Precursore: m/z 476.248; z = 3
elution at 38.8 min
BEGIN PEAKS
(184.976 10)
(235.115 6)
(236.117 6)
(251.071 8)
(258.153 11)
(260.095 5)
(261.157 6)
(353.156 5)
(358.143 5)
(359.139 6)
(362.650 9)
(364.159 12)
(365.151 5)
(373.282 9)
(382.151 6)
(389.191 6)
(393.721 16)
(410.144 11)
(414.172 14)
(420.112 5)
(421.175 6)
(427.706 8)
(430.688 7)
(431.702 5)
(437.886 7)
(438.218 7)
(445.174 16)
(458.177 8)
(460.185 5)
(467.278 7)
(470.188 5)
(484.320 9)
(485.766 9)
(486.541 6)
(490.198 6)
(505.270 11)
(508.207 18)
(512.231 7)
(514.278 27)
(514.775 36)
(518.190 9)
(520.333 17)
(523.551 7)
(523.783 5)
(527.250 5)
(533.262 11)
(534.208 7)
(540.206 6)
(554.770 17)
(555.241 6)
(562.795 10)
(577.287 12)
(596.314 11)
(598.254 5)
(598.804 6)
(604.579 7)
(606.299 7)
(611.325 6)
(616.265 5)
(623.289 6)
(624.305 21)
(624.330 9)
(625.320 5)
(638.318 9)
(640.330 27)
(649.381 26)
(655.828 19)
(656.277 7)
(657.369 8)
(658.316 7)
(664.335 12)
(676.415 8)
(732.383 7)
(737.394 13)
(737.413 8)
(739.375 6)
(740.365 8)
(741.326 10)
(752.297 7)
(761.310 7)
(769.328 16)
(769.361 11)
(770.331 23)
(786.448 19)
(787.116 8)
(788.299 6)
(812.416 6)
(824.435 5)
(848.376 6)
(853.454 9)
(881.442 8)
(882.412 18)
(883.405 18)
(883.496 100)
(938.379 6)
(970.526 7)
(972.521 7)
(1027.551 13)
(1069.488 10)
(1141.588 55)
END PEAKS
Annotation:
* 258.153 = a2
* 364.159 = int. PHE
* 373.282 = y3
* 393.721 = y6²⁺
* 414.172 = int. HEF
* 485.766 = y8²⁺
* 505.270 = y9-H2O²⁺
* 514.278 = y9²⁺
* 562.795 = y10-NH3²⁺
* 623.289 = b6-H2O
* 624.305 = int. PHEFL
* 649.381 = y5
* 655.828 = y11-NH3²⁺
* 664.335 = y11²⁺
* 737.394 = int. PHEFLI
* 786.448 = y6
* 883.496 = y7
* 970.526 = y8
* 1027.551 = y9
* 1141.588 = y10
Best hit: VWNGSPHEFLIK
Reliability: 99%
Mods: none; Molecular formula: C68H99N17O17; Calculated monoisotopic mass: 1425.7405 Da; Cleavages seen: 8 of 11; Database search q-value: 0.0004; Neutral mass: 1425.722 Da; Order not shown by the fragments: E8-F9, L10-K12

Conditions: Proteins were subjected to digestion with trypsin.